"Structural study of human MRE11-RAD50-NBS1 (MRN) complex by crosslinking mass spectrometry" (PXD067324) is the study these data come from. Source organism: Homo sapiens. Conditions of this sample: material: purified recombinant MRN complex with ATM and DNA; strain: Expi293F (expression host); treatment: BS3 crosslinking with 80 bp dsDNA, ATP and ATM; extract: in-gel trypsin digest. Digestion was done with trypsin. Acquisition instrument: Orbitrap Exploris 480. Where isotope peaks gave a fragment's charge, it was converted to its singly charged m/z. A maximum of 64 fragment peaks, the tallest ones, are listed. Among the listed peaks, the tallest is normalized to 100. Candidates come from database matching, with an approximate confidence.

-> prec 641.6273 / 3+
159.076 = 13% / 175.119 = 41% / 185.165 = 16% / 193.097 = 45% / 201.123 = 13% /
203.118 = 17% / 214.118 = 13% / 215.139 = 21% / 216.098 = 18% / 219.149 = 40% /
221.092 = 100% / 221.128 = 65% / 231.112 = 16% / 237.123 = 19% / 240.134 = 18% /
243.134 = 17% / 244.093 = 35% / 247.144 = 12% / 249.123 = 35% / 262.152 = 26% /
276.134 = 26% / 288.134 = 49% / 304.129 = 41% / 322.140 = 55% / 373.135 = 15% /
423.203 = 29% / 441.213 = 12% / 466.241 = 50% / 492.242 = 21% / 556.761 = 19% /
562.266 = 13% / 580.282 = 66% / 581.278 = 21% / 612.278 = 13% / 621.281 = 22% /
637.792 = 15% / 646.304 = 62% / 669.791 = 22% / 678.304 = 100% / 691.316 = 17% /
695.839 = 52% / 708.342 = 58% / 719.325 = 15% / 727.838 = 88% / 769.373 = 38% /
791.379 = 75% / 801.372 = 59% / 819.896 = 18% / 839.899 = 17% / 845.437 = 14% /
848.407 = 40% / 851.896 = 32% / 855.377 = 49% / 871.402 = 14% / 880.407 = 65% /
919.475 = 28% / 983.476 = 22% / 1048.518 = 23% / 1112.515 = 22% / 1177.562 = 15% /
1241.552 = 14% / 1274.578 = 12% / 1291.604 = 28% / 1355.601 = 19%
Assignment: YGTFVNEEKM(ox)QNGFSR
Probability: 99%
Monoisotopic mass: 1921.8629 Da | Cleavages seen: 14 of 15 | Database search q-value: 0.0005 | Source protein: Nibrin (NBN, O60934) | Location: 74-89 | Protein's organism: Homo sapiens | Precursor neutral mass: 1921.860 Da | Order not shown by the fragments: G13-F14
Interpreted peaks: 175.12 (y1 +R); 262.15 (y2 +S); 466.24 (y4 +GF); 580.28 (y5 +N); 708.34 (y6 +Q); 855.38 (y7 +M(ox)); 983.48 (y8 +K); 492.24 (y8^2); 1112.52 (y9 +E); 556.76 (y9^2); 1241.55 (y10 +E); 621.28 (y10^2); 1355.60 (y11 +N); 678.30 (y11^2); 727.84 (y12^2 +V); 801.37 (y13^2 +F); 851.90 (y14^2 +T); 880.41 (y15^2 +G); 221.09 (b2 +YG); 322.14 (b3 +T); 691.32 (y6-17); 791.38 (y7-64); 919.48 (y8-64); 1048.52 (y9-64); 1177.56 (y10-64); 612.28 (y10-18^2); 1291.60 (y11-64); 646.30 (y11-64^2); 669.79 (y11-17^2); 695.84 (y12-64^2); 719.33 (y12-17^2); 769.37 (y13-64^2); 819.90 (y14-64^2); 848.41 (y15-64^2); 871.40 (y15-18^2); 304.13 (b3-18); 193.10 (a2); 159.08 (int. GT); 214.12 (int. VN); 216.10 (int. NE-28); 219.15 (int. FV-28); 221.13 (int. TF-28); 231.11 (int. TF-18); 244.09 (int. NE); 247.14 (int. FV); 249.12 (int. TF); 373.14 (int. NEE)